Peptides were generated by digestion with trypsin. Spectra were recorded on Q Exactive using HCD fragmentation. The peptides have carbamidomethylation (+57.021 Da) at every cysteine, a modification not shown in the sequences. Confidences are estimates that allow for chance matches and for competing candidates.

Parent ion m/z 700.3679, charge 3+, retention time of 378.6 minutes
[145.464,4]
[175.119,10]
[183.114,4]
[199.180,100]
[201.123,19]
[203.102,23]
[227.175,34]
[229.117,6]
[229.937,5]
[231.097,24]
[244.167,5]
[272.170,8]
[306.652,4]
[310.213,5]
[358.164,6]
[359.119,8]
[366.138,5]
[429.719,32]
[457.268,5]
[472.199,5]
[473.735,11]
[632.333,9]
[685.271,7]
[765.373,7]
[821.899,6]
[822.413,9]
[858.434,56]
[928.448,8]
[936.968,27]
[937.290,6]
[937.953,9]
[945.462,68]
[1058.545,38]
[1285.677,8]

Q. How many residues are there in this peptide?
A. Length: 18 residues.

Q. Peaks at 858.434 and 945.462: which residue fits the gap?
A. Difference 87.028, in line with serine (S) (residue mass 87.032).

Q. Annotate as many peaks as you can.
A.
mz,ion
175.119,y1
183.114,int(LS-H2O)
199.180,a2
201.123,int(LS)
203.102,int(TE-CO)
227.175,b2
229.117,int(ID)
231.097,int(TE)
310.213,b3-H2O
359.119,int(DEN)
429.719,y7 2+
457.268,b4
472.199,int(IDEN)
632.333,y5
765.373,y13 2+
858.434,y7
928.448,b8
936.968,y16 2+
945.462,y8
1058.545,y9
1285.677,y11

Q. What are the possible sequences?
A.
- LLTEIDENLLSPEEAKER: confident

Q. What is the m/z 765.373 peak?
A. For m/z 765.373, the assignment is y13 2+: the last 13 residues (DENLLSPEEAKER), charge 2+.

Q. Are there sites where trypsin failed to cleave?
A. Yes: after K16 (1 in all).